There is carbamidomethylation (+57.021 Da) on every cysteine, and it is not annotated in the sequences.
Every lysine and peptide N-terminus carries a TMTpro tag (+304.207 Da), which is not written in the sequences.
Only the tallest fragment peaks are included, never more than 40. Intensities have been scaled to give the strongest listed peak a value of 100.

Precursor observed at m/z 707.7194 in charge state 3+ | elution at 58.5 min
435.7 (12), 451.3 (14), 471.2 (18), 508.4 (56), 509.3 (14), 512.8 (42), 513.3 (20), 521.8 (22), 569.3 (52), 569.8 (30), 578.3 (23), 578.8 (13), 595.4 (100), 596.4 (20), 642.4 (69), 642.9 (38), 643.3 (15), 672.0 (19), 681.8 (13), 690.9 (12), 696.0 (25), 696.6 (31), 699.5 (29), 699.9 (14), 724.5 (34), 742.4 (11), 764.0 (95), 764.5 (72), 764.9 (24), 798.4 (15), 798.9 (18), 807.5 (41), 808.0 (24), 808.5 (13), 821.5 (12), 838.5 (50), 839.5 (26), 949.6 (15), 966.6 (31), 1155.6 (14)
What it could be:
- HNWQATLQNESGK	0.99
Chemical formula: C80[13C]14H147N23[15N]4O28
Error: +4.9 ppm
Explained intensity: 67%
Termini: one end was not made by the enzyme
Peak annotations: 435.7 b4^2+; 451.3 y1; 471.2 b5^2+; 508.4 y2; 509.3 y2 13C; 512.8 b6-18^2+; 521.8 b6^2+; 569.3 b7-18^2+; 578.3 b7^2+ or y3-17; 595.4 y3; 596.4 y3 13C; 642.4 b8^2+; 699.5 b9^2+; 724.5 y4; 742.4 b3; 764.0 b10^2+; 798.4 b11-18^2+; 807.5 b11^2+; 821.5 y5-17; 838.5 y5; 839.5 y5 13C; 966.6 y6; 1155.6 b7

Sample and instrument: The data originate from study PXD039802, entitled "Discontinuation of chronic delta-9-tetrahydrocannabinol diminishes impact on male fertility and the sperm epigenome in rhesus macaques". Sample: Macaca mulatta. Protease for the digest: trypsin. The data come from Orbitrap Fusion. Expect fragment mass errors of up to 0.5 m/z.